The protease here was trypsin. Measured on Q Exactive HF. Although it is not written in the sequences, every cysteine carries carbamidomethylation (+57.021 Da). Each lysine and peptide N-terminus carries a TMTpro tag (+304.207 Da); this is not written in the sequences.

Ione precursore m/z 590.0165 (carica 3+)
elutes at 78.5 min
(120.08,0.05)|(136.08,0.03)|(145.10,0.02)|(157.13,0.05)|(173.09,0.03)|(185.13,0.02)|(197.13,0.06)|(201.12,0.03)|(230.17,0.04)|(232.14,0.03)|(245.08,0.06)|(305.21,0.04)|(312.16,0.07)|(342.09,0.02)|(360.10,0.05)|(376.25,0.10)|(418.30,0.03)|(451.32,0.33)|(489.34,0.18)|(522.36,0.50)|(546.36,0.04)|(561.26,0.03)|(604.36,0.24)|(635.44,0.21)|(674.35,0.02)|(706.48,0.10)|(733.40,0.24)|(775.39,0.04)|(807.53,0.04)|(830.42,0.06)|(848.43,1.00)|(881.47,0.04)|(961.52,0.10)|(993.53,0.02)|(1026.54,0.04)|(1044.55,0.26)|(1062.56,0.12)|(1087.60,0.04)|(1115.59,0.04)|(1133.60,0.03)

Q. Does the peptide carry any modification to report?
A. No modification to report.

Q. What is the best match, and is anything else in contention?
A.
  AIDEDLTALAK	99%

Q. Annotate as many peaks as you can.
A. b5 848.43, y2 522.36, y1 451.32, b7-H2O 1044.55, b4 733.40, b3 604.36, y3 635.44, b2 489.34, b7 1062.56, b6 961.52, b1 376.25, y4 706.48, b5-H2O 830.42, internal-DE 245.08, internal-AL-CO 157.13, internal-DED 360.10, b8-H2O 1115.59, y5 807.53, tag ion 305.21, b8 1133.60, internal-TA 173.09, internal-TA-CO 145.10, internal-AL 185.13, internal-DED-H2O 342.09

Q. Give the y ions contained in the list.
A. y1, y2, y3, y4 and y5.

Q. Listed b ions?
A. b1, b2, b3, b4, b5, b6, b7 and b8.

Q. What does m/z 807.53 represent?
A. Assignment for m/z 807.53: y5, i.e. the last 5 residues (TALAK), charge 1+.